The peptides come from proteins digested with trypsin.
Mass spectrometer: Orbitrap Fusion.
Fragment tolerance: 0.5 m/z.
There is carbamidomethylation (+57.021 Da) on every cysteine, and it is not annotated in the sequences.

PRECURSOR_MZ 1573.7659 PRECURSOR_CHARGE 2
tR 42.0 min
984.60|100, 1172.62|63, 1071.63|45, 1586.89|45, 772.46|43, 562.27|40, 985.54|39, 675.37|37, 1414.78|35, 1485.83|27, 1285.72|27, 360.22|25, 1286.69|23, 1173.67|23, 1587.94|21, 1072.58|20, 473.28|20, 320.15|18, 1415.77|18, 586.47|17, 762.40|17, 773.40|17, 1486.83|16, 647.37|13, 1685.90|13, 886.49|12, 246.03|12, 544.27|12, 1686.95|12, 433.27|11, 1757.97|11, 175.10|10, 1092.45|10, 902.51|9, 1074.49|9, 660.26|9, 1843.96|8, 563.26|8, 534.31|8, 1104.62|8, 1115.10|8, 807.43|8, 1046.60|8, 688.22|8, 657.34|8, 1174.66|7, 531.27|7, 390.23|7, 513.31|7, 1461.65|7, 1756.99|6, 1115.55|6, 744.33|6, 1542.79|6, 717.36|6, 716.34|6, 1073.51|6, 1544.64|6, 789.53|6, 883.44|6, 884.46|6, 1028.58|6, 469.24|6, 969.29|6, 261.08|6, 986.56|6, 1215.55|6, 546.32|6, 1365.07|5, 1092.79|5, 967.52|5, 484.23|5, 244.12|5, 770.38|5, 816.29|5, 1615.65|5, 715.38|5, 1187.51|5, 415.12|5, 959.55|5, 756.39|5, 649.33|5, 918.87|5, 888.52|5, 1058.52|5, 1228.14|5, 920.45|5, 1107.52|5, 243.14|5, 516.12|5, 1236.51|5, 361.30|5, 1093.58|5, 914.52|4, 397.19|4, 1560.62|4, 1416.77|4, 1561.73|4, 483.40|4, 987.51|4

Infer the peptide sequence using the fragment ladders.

For precursor m/z 1573.7659 and charge 2+: neutral mass 3145.517 Da.

y ladder as read from the C-terminus, with water plus a proton (19.018) as the base:
y1 175.10: +156.08 = R
y2 246.03: +70.93 = A
y3 360.22: +114.19 = N
y4 473.28: +113.06 = L/I
y5 586.47: +113.19 = L/I
y6 715.38: +128.91 = E
y7 772.46: +57.08 = G
y9 984.60: +212.14 = a gap consistent with D + P, or L/I + V
y10 1071.63: +87.03 = S
y11 1172.62: +100.99 = T
y12 1285.72: +113.10 = L/I
y13 1414.78: +129.06 = E
y14 1485.83: +71.05 = A
y15 1586.89: +101.06 = T
y16 1685.90: +99.01 = V
y17 1756.99: +71.09 = A
y18 1843.96: +86.97 = S
Step from the final y ion to the whole peptide (MH+): 1302.56 = unidentified residues

The b ladder begins at 1.007 (a proton) and is read from the N-terminus:
b 320.15: +319.14 = a gap consistent with R + Y
b 433.27: +113.12 = L/I
b 562.27: +129.00 = E
b 675.37: +113.10 = L/I
b 762.40: +87.03 = S
b 920.45: +158.05 = a gap consistent with A + S, or G + T
b 1092.45: +172.00 = a gap consistent with A + T, or D + G
b 1461.65: +369.20 = unidentified residues
b 1560.62: +98.97 = V

Across the two ladders, b 1092.45 to the complement of y 1843.96: 211.12 = a gap consistent with N + P

Reading, N- to C-terminus: [319.14 Da]LELS[158.05 Da][172.00 Da][211.12 Da]SAVTAELTS[212.14 Da]GELLNAR (unresolved stretches are given as masses). Read L as L or I.

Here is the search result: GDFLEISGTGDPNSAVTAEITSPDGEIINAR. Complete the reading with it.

319.14 Da is GDF, whose residues add up to 319.117.
158.05 Da is GT, whose residues add up to 158.069.
172.00 Da is GD, whose residues add up to 172.048.
211.12 Da is PN, whose residues add up to 211.096.
212.14 Da is PD, whose residues add up to 212.080.
Whole peptide: calculated 3145.505 Da, measured 3145.517.

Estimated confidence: 99%
Ion assignments:
175.10 → y1
246.03 → y2
320.15 → b3
360.22 → y3
361.30 → y3 isotope
433.27 → b4
473.28 → y4
534.31 → a5
544.27 → b5-H2O
562.27 → b5
563.26 → b5 isotope
586.47 → y5
647.37 → a6
657.34 → b6-H2O
675.37 → b6
715.38 → y6
744.33 → b7-H2O
762.40 → b7
772.46 → y7
773.40 → y7 isotope
902.51 → b9-H2O
920.45 → b9
959.55 → b10-H2O
967.52 → y9-NH3
984.60 → y9
985.54 → y9 isotope
1071.63 → y10
1072.58 → y10 isotope
1074.49 → b11-H2O
1092.45 → b11
1172.62 → y11
1173.67 → y11 isotope
1285.72 → y12
1286.69 → y12 isotope
1414.78 → y13
1415.77 → y13 isotope
1461.65 → b15
1485.83 → y14
1486.83 → y14 isotope
1542.79 → b16-H2O
1560.62 → b16
1561.73 → b16 isotope
1586.89 → y15
1587.94 → y15 isotope
1685.90 → y16
1686.95 → y16 isotope
1756.99 → y17
1843.96 → y18